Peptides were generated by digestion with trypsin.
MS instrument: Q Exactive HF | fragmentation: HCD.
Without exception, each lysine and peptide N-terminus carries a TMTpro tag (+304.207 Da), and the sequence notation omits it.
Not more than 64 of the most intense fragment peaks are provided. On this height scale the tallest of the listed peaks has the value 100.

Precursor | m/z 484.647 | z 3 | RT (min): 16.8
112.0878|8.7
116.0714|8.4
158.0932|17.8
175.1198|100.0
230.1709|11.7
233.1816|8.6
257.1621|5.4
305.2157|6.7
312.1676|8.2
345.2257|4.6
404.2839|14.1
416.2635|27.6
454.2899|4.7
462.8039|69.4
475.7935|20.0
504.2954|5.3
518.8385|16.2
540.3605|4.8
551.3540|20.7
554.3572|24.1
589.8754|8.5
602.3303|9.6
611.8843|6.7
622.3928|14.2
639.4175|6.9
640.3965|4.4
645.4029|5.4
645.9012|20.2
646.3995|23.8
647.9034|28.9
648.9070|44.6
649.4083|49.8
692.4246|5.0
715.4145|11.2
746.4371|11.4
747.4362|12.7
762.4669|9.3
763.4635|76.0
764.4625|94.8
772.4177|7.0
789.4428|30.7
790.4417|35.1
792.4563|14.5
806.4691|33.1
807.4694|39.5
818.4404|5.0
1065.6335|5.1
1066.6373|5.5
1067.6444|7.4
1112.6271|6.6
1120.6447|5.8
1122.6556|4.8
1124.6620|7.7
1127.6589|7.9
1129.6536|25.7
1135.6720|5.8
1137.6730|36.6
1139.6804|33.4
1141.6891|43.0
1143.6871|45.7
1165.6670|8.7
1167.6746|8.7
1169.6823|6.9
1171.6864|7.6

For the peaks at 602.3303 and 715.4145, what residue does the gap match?
Subtraction gives 113.0842, which matches the residue mass of leucine or isoleucine (L/I) (113.0841).

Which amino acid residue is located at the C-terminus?
R = arginine.

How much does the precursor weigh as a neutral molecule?
With 1.00728 as the proton mass, (m/z − 1.00728) × 3 = 1450.919 Da.

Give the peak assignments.
112.0878 (immonium R-NH3), 158.0932 (y1-NH3), 175.1198 (y1), 257.1621 (y2-NH3), 305.2157 (whole tag), 345.2257 (y3), 416.2635 (y4), 518.8385 (b4 2+), 554.3572 (b5 2+), 589.8754 (b6 2+), 602.3303 (y6), 715.4145 (y7)

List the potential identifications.
1. KLGEAAVR (confidence 99%)

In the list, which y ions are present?
y1, y3, y4, y6 and y7.

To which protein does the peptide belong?
Methylcrotonoyl-CoA carboxylase subunit alpha, mitochondrial (Mccc1, Q99MR8), residues 297 to 304.

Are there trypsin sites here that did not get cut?
1 missed, following K1.